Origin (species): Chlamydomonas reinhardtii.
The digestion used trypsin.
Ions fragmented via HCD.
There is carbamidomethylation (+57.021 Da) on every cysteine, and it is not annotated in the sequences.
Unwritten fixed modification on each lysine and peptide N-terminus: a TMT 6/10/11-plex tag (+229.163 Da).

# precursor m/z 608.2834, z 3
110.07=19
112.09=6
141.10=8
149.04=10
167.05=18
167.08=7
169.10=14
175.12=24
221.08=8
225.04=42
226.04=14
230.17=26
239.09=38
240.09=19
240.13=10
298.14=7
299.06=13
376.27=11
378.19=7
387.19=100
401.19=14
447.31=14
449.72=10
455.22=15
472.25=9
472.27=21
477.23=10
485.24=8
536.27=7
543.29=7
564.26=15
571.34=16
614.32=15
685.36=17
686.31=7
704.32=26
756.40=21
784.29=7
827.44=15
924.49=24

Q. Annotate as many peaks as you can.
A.
112.09: Imm-R-NH3
175.12: y1
230.17: cleaved tag
240.13: int PAA
298.14: int PAE
455.22: y4-NH3
472.25: y4
477.23: b2
536.27: a3
543.29: y5
564.26: b3
614.32: y6
685.36: y7
704.32: b5-H3PO4
756.40: y8
784.29: b5-H2O
827.44: y9
924.49: y10

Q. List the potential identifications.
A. SCSAS(+79.97)PPAAAAAPAER [95%]

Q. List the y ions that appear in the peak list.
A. y1, y4, y5, y6, y7, y8, y9 and y10.

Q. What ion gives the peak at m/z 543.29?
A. mz=543.29; ion=y5; description=the last 5 residues (APAER), charge 1+

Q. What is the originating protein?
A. VWFA domain-containing protein (CHLRE_13g589450v5, A0A2K3D0Z6), residues 905 to 920; the same sequence is also encoded elsewhere (other genes: 1).

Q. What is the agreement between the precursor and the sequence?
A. Since the calculated m/z is 608.2834, the error works out to 0.0 ppm.